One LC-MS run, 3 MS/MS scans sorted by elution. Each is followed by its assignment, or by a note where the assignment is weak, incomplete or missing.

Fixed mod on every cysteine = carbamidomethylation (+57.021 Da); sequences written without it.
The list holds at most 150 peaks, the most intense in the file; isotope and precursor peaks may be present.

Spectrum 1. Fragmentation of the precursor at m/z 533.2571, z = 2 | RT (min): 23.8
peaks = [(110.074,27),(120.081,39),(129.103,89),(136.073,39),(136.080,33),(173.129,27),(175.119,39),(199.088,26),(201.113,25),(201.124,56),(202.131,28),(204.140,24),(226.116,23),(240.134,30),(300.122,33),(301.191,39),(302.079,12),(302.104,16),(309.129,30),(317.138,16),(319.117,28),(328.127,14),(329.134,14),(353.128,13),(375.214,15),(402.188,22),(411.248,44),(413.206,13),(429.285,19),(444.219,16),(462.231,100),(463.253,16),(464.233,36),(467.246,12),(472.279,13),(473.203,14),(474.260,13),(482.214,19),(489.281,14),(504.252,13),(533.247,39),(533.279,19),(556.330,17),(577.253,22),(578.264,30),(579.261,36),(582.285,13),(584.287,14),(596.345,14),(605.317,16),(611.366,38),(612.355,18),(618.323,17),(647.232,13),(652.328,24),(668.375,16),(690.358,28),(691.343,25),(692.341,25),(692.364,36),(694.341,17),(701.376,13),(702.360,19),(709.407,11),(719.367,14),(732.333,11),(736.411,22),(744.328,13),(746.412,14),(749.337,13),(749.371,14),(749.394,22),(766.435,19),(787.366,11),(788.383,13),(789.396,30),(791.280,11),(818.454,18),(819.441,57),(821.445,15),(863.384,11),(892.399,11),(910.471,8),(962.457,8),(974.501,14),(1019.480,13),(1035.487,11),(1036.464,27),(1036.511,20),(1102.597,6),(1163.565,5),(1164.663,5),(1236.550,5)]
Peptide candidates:
- CRPGICFR, tentative
Annotated peaks:
ion	m/z
y1	175.119
imm. F	120.081
y4-NH3	578.264
y5	652.328
y3	482.214
b2	317.138
b5	584.287
y6	749.371
b6	744.328

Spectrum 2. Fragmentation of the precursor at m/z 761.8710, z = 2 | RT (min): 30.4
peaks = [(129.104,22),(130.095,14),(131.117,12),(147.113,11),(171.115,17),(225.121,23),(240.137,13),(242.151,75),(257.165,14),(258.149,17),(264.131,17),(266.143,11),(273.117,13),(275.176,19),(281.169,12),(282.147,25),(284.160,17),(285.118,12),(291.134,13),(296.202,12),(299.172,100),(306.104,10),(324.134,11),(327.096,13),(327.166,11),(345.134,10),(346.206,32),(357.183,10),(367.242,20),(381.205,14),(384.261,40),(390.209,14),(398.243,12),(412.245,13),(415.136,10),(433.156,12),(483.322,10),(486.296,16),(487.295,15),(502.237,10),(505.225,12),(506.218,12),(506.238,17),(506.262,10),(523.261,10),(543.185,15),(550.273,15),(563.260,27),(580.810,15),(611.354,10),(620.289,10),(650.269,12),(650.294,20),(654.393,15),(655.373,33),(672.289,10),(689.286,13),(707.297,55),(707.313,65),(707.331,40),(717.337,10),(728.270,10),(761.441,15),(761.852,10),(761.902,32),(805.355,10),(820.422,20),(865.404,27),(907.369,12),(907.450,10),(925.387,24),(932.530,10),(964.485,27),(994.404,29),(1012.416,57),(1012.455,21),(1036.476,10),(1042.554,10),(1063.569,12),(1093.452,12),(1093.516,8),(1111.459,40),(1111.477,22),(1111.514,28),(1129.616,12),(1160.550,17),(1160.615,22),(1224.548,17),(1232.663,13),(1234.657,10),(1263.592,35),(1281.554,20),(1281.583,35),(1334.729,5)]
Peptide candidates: unidentified

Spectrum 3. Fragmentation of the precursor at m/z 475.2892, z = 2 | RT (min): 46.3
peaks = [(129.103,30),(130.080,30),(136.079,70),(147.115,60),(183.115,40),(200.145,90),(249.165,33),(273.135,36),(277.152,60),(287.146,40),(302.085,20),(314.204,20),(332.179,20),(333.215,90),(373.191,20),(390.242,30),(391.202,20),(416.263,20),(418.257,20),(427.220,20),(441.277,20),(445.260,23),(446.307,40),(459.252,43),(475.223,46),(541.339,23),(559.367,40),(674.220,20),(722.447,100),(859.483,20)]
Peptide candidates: not identified

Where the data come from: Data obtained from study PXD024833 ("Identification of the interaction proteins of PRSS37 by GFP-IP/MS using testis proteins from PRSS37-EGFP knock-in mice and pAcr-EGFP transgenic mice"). The sample was obtained from Mus musculus. Recorded for this sample: material: testis; genotype: pAcr-EGFP transgenic; extract: anti-GFP immunoprecipitation. Proteins were proteolysed with trypsin. What were the spectra measured on? TripleTOF 5600.